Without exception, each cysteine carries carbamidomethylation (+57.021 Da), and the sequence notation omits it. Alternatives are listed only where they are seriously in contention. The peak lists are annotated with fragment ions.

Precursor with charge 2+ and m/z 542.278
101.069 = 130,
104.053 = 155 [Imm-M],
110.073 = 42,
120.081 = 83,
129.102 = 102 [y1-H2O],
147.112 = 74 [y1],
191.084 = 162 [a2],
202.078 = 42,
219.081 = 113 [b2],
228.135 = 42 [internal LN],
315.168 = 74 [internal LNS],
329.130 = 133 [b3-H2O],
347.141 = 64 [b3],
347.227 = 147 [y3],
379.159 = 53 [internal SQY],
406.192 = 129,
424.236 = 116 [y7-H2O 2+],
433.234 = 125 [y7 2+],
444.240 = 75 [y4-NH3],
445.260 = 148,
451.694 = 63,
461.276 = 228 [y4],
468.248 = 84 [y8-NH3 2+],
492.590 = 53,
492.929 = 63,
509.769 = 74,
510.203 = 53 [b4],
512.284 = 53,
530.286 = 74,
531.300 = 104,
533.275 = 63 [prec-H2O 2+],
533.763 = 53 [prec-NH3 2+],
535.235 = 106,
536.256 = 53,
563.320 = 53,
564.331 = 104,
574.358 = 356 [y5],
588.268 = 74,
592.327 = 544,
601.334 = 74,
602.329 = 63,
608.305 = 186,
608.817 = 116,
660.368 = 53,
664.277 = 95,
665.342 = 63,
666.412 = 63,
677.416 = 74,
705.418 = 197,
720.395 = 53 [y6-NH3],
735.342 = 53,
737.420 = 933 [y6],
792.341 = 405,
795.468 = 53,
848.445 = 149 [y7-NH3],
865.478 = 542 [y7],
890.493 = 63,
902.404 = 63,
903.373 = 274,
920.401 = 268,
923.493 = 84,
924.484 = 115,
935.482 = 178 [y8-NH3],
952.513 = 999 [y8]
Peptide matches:
1. MSQYLNSLK [0.99]
Elemental formula: C47H78N12O15S
Explained intensity: 54%
Backbone bonds with an ion: 7 of 8
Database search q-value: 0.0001
Neutral mass: 1082.541 Da
Residues whose order the peaks leave open: S7-L8

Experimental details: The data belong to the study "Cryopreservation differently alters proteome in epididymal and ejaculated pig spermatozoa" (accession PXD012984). organism=Sus scrofa domesticus. Recorded for this sample: material: spermatozoa. Protein cleavage by trypsin. Data acquired on TripleTOF 5600.